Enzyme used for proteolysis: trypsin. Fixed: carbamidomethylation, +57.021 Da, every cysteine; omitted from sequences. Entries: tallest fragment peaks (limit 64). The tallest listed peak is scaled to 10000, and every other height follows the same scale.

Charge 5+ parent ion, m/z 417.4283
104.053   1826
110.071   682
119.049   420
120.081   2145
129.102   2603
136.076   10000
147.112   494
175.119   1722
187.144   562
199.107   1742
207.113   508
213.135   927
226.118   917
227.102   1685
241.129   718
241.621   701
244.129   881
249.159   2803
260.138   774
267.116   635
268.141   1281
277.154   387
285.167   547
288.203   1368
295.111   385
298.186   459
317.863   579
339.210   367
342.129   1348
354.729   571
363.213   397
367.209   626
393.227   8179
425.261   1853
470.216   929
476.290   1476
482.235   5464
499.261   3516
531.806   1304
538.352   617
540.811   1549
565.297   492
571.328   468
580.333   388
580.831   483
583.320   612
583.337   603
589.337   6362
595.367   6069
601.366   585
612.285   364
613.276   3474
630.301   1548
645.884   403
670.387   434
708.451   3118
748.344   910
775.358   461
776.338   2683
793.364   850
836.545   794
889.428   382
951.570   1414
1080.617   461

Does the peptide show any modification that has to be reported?
Nope.

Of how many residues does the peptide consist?
It contains 17 residues.

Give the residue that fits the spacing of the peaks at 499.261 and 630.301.
Delta = 131.040; match: methionine (M) (residue mass 131.040).

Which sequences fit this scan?
* QRVDMYLPEDKIGLHLR - secure

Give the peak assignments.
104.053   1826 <imm M>
110.071   682 <imm H>
119.049   420 <?>
120.081   2145 <?>
129.102   2603 <?>
136.076   10000 <imm Y>
147.112   494 <?>
175.119   1722 <y1>
187.144   562 <?>
199.107   1742 <int. PE-CO>
207.113   508 <?>
213.135   927 <y3++>
226.118   917 <?>
227.102   1685 <int. PE>
241.129   718 <b4-H2O++>
241.621   701 <b4-NH3++>
244.129   881 <int. DK>
249.159   2803 <int. YL-CO>
260.138   774 <?>
267.116   635 <int. MY-CO>
268.141   1281 <b2-NH3>
277.154   387 <int. YL>
285.167   547 <b2>
288.203   1368 <y2>
295.111   385 <int. MY>
298.186   459 <y5++>
317.863   579 <y8+++>
339.210   367 <?>
342.129   1348 <int. PED>
354.729   571 <y6++>
363.213   397 <?>
367.209   626 <b3-NH3>
393.227   8179 <y10+++>
425.261   1853 <y3>
470.216   929 <?>
476.290   1476 <y8++>
482.235   5464 <b4-NH3>
499.261   3516 <b4>
531.806   1304 <y9-H2O++>
538.352   617 <?>
540.811   1549 <y9++>
565.297   492 <?>
571.328   468 <?>
580.333   388 <y10-H2O++>
580.831   483 <y10-H2O++ 13C>
583.320   612 <?>
583.337   603 <?>
589.337   6362 <y10++>
595.367   6069 <y5>
601.366   585 <?>
612.285   364 <?>
613.276   3474 <b5-NH3>
630.301   1548 <b5>
645.884   403 <y11++>
670.387   434 <?>
708.451   3118 <y6>
748.344   910 <?>
775.358   461 <b6-H2O>
776.338   2683 <b6-NH3>
793.364   850 <b6>
836.545   794 <y7>
889.428   382 <b7-NH3>
951.570   1414 <y8>
1080.617   461 <y9>

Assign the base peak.
The ion imm Y accounts for m/z 136.076: the immonium ion of tyrosine.